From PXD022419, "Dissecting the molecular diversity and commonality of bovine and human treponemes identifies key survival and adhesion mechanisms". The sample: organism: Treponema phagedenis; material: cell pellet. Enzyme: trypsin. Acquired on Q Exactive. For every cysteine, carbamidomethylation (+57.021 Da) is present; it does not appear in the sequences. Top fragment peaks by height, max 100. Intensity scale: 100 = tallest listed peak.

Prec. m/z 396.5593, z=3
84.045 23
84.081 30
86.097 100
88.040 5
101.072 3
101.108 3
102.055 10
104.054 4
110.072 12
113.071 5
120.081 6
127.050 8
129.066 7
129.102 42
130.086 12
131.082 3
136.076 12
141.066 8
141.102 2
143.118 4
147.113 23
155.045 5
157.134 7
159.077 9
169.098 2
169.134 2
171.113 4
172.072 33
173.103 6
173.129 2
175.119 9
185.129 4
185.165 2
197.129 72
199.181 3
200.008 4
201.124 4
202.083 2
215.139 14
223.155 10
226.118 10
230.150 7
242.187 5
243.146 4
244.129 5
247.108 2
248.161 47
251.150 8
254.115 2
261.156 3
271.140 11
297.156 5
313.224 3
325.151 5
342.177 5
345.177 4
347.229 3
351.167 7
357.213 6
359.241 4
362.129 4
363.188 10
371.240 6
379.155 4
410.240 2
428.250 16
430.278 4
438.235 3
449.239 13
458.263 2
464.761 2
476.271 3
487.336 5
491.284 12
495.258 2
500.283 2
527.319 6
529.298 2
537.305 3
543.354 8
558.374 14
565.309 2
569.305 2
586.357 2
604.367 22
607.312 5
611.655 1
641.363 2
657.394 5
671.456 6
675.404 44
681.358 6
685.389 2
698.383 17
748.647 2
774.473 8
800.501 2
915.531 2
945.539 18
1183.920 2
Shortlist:
  ELGNVALKDTK [secure]
Molecular formula: C51H90N14O18 | Precursor mass error: +0.3 ppm | Cleavages seen: 8 of 10 | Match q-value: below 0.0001
Fragment matches:
m/z 84.045: imm E-H2O
m/z 84.081: imm K-NH3
m/z 86.097: imm L/I
m/z 88.040: imm D
m/z 101.108: imm K
m/z 102.055: a1
m/z 129.102: y1-H2O
m/z 130.086: y1-NH3
m/z 147.113: y1
m/z 215.139: a2
m/z 230.150: y2-H2O
m/z 248.161: y2
m/z 271.140: int. GNV
m/z 313.224: int. ALK
m/z 342.177: int. GNVA
m/z 345.177: y3-H2O
m/z 357.213: int. LKD
m/z 363.188: y3
m/z 428.250: int. ALKD
m/z 458.263: int. LKDT
m/z 464.761: y9-NH3^2+
m/z 491.284: y4
m/z 495.258: b5-H2O
m/z 586.357: y5-H2O
m/z 604.367: y5
m/z 657.394: y6-H2O
m/z 675.404: y6
m/z 774.473: y7
m/z 945.539: y9
Likely also present: ASNDELAAIRK (3+), giving b2 159.077, y4 487.336, y5 558.374, y6 671.456, y7 800.501, y8 915.531